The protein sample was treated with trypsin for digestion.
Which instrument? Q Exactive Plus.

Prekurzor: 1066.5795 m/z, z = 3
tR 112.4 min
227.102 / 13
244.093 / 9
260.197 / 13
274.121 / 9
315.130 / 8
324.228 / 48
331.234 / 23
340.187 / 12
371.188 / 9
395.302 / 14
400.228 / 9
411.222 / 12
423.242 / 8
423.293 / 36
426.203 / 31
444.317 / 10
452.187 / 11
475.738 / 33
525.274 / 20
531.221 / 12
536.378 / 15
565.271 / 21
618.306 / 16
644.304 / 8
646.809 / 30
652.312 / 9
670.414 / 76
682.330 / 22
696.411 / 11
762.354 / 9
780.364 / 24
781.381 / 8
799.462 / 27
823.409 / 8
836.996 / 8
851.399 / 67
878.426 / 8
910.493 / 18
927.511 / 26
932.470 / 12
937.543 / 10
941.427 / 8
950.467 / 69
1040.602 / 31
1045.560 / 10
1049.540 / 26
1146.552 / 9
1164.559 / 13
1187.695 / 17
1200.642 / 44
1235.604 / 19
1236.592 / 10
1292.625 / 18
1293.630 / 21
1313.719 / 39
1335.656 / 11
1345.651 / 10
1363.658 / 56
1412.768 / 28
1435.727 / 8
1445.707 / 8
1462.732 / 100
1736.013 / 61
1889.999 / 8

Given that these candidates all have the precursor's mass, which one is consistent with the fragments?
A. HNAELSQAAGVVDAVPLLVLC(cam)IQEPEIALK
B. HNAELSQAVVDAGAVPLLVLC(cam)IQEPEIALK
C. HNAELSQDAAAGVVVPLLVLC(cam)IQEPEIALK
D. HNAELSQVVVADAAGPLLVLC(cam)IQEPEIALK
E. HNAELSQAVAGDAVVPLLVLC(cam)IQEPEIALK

Candidate B. Matched b and y ions by option: 23 for A, 30 for B, 19 for C, 17 for D and 23 for E.

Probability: 0.99
Annotated peaks: 260.197: y2 +LK | 331.234: y3 +A | 444.317: y4 +I | 670.414: y6 +PE | 799.462: y7 +E | 400.228: y7^2 | 927.511: y8 +Q | 1040.602: y9 +I | 1200.642: y10 +C(cam) | 1313.719: y11 +L | 1412.768: y12 +V | 1736.013: y15 +PLL | 452.187: b4 | 565.271: b5 +L | 652.312: b6 +S | 780.364: b7 +Q | 851.399: b8 +A | 426.203: b8^2 | 950.467: b9 +V | 475.738: b9^2 | 1049.540: b10 +V | 525.274: b10^2 | 1164.559: b11 +D | 1235.604: b12 +A | 618.306: b12^2 | 1292.625: b13 +G | 646.809: b13^2 | 1363.658: b14 +A | 682.330: b14^2 | 1462.732: b15 +V | 910.493: y8-NH3 | 762.354: b7-H2O | 932.470: b9-H2O | 1146.552: b11-H2O | 1345.651: b14-H2O | 1445.707: b15-NH3 | 823.409: a8 | 1335.656: a14 | 227.102: EP internal | 244.093: DAG internal | 274.121: LC(cam) internal | 315.130: NAE internal | 324.228: PLL internal | 340.187: PEI internal | 411.222: PEIA internal | 531.221: C(cam)IQE internal | 536.378: PLLVL internal | 696.411: PLLVLC(cam) internal | 1293.630: b13 iso1